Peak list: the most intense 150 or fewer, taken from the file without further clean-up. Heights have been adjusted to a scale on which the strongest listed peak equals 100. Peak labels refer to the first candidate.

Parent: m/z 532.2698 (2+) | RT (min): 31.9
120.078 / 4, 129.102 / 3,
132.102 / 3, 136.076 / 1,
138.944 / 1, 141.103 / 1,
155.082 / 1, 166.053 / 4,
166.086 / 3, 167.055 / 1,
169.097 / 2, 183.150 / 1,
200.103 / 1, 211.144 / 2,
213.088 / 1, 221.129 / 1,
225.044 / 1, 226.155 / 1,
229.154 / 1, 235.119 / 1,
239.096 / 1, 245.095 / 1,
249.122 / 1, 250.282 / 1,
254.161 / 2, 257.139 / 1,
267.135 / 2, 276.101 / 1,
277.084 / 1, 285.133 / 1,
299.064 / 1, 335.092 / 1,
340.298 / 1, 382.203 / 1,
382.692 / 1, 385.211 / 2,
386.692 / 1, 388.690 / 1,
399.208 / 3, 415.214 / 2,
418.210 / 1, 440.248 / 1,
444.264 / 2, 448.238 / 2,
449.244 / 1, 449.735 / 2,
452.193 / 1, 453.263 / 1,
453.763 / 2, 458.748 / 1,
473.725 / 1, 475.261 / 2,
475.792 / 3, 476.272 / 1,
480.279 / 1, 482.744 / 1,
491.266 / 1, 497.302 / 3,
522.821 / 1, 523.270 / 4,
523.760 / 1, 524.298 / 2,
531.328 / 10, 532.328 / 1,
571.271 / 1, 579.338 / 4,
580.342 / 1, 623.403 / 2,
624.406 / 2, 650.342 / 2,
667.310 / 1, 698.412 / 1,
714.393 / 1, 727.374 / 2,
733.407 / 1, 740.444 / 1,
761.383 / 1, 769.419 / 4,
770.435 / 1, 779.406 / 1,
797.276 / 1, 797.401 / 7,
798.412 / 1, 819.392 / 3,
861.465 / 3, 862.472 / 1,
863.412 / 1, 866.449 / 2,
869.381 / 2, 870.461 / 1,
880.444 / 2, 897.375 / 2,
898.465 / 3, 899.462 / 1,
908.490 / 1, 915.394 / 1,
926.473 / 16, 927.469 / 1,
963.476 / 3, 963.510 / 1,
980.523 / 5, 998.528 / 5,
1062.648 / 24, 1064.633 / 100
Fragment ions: 166.09 [y(1)]; 267.14 [y(2)]; 415.21 [y(7)(2+)]; 926.47 [y(8)]; 235.12 [b(2)]; 650.34 [b(6)]; 797.40 [b(7)]; 399.21 [b(7)(2+)]; 898.47 [b(8)]; 449.74 [b(8)(2+)]; 249.12 [y(2)-H2O]; 779.41 [b(7)-H2O]; 880.44 [b(8)-H2O]; 870.46 [a(8)]; 523.27 [parent-H2O(2+)]; 523.76 [parent-NH3(2+)]; 120.08 [imm. F]; 798.41 [b(7)+i]; 899.46 [b(8)+i]; 927.47 [y(8)+i]
Candidate: HPRTTGFTF (0.95)
Modified residues: none
Elemental formula: C49H70N14O13
Monoisotopic mass: 1062.5247 Da
Precursor error: +0.3 ppm
Matched intensity: 18%
Cleavages seen: 5 of 8
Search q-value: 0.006
Species: Homo sapiens
Observed mass: 1062.525 Da

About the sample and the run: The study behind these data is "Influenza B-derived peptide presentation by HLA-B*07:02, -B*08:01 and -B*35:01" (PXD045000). Source species: Homo sapiens. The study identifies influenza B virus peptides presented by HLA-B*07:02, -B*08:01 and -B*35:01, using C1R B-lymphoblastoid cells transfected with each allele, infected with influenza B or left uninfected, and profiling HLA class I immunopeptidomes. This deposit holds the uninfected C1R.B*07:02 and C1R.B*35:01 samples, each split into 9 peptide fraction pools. Experimental condition: strain: C1R.B*07:02; material: B-lymphoblastoid cells; genotype: transfected with HLA-B*07:02; treatment: uninfected; extract: HLA class I peptides immunopurified with W6/32 antibody; fraction: pool 9. Which protease was used? None; the peptides were measured undigested. The data come from Q Exactive.